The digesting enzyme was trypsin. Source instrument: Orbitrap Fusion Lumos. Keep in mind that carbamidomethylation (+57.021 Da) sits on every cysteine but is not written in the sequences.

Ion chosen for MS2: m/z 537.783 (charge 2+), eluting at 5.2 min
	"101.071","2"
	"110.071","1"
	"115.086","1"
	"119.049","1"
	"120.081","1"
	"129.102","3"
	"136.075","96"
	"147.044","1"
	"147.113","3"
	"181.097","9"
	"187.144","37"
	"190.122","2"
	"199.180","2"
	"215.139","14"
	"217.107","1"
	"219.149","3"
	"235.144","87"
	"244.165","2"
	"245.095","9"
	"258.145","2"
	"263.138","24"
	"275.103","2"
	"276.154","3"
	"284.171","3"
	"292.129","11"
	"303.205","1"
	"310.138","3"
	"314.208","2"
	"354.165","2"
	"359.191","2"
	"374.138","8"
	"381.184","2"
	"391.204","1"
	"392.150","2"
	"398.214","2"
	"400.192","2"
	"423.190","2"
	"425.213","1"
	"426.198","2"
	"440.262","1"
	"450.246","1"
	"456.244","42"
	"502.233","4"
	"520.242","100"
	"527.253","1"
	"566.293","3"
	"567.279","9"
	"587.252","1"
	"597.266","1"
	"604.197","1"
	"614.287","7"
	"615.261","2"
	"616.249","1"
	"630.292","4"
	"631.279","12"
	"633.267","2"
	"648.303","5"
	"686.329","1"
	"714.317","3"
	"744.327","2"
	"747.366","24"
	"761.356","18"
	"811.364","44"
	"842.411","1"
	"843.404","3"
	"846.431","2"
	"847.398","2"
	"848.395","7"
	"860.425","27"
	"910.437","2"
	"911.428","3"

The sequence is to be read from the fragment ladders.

For the precursor at m/z 537.783 in charge state 2+, the neutral mass is 1073.551 Da.

Reading from the C-terminal end, the y series starts at water plus a proton (19.018):
y1 147.113: +128.095 = K
y2 284.171: +137.058 = H
y3 398.214: +114.043 = N
y4 527.253: +129.039 = E
y5 614.287: +87.034 = S
y6 761.356: +147.069 = F
y7 860.425: +99.069 = V
Last y ion to whole peptide (MH+): 214.13 = a gap, perhaps L/I + T

From the N-terminus, the b series, with one proton (1.007) as its origin:
b2 215.139: +214.132 = a gap, perhaps L/I + T
b3 314.208: +99.069 = V

Partial sequence: <214.132>VFSENHK.

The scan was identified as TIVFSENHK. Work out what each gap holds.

The gap of 214.132 is TI, calculated 214.132.
Whole peptide: calculated 1073.551 Da, measured 1073.551.

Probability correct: 0.99
What each peak is: 147.113: y1; 284.171: y2; 398.214: y3; 527.253: y4; 614.287: y5; 761.356: y6; 381.184: y6++; 860.425: y7; 215.139: b2; 314.208: b3; 129.102: y1-H2O; 597.266: y5-NH3; 744.327: y6-NH3; 842.411: y7-H2O; 843.404: y7-NH3; 910.437: b8-H2O; 911.428: b8-NH3; 187.144: a2; 110.071: imm. H; 120.081: imm. F